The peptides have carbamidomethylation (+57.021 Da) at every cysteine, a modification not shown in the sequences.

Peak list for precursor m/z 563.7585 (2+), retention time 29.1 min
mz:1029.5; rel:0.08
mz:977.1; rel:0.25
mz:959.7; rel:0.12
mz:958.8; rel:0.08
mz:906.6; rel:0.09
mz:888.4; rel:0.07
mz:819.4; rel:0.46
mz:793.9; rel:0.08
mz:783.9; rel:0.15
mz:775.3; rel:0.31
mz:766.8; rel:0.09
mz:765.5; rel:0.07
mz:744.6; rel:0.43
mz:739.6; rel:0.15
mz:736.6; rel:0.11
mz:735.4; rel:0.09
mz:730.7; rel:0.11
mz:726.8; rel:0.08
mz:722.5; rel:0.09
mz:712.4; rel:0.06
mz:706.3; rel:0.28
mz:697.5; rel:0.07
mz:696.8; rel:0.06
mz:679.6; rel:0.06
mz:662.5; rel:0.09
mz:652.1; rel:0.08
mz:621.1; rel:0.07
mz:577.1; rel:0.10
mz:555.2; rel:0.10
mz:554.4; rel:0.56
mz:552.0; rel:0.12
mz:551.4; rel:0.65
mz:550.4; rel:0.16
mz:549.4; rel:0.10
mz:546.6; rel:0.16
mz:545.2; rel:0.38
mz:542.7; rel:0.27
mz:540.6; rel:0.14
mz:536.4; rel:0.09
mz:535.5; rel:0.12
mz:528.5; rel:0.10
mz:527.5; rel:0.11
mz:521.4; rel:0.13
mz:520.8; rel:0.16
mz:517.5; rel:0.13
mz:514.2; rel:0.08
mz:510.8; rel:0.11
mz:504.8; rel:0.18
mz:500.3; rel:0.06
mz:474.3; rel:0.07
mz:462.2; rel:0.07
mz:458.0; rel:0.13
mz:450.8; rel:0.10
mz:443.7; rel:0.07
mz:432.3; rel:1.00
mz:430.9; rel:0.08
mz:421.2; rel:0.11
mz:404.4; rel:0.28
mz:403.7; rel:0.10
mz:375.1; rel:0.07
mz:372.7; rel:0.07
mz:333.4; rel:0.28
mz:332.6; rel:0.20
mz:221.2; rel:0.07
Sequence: SYTPQEISAM (secure)
Calculated mass: 1125.5012 Da; Precursor mass error: +1.1 ppm; Intensity explained: 21%; Observed mass: 1125.502 Da; Residues the ladder does not order: S1-T3, P4-Q5, A9-M10
Peak annotations:
221.2	y2
421.2	y4
550.4	y5
775.3	y7
577.1	b5
706.3	b6
819.4	b7
906.6	b8
888.4	b8-H2O
554.4	precursor-H2O²⁺

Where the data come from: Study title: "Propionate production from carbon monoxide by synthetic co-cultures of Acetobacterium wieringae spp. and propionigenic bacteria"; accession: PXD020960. Organisms in this study: Acetobacterium wieringae and Anaerotignum neopropionicum DSM 3847. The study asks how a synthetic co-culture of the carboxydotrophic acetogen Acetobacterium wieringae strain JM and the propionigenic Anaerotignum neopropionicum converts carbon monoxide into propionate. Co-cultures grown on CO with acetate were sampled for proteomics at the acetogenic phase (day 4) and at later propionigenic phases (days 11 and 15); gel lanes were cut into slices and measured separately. Conditions of this sample: strain: Acetobacterium wieringae strain JM + Anaerotignum neopropionicum DSM 3847; material: cell pellet; treatment: carbon monoxide with 20 mM acetate; medium: basal medium with 1 mM formate, 0.1 g/L yeast extract, 20 mM acetate, CO/N2/CO2 (50:30:20) headspace; time: day 15; extract: SDS lysate, in-gel trypsin digest; fraction: gel slice 2. Cleavage enzyme: trypsin. Data were collected with CID fragmentation on LTQ Orbitrap. Fragment m/z values are accurate only to about 0.5.